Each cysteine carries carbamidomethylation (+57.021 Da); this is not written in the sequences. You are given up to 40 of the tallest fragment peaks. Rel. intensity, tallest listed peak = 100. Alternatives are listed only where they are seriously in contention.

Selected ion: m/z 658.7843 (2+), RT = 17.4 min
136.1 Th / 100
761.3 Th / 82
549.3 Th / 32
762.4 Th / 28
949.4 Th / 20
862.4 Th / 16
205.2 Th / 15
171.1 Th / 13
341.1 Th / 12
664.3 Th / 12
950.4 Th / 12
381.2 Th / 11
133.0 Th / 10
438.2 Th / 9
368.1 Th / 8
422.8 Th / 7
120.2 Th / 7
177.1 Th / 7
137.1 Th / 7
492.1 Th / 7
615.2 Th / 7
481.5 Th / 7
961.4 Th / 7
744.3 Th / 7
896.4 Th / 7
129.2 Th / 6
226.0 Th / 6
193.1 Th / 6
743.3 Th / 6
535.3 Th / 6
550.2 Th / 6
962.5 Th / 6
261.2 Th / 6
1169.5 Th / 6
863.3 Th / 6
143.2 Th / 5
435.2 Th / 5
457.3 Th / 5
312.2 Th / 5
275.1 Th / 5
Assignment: FGYSTPDGGCQK
Reliability: almost certain, 99%
Formula: C56H81N15O20S
Error: +2.8 ppm
Share of listed intensity explained: 77%
Bonds covered: 10 of 11
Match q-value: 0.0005
Order not fixed by the main ion series: Q11-K12
Annotated peaks: 129.2 = y1-H2O; 136.1 = Y immonium; 177.1 = a2; 205.2 = b2; 275.1 = y2; 368.1 = b3; 381.2 = y7²⁺; 422.8 = y8-H2O²⁺; 435.2 = y3; 438.2 = b4-NH3; 492.1 = y4; 549.3 = y5; 550.2 = y5 13C; 664.3 = y6; 743.3 = y7-H2O; 744.3 = y7-NH3; 761.3 = y7; 762.4 = y7 13C; 862.4 = y8; 863.3 = y8 13C; 949.4 = y9; 950.4 = y9 13C; 1169.5 = y11

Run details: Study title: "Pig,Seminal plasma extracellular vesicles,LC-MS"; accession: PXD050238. Biological source: Sus scrofa domesticus. Extracellular vesicles isolated from seminal plasma by differential ultracentrifugation and 0.22 µm filtration; lysed in 8 M urea, reduced, alkylated, trypsin-digested by FASP; C18 nano-LC with 12-step separation on Orbitrap Fusion, data-dependent MS/MS. The protein sample was treated with trypsin for digestion. MS/MS on Orbitrap Fusion, fragmentation by HCD. Fragment masses are of low resolution, good to about 0.5 m/z.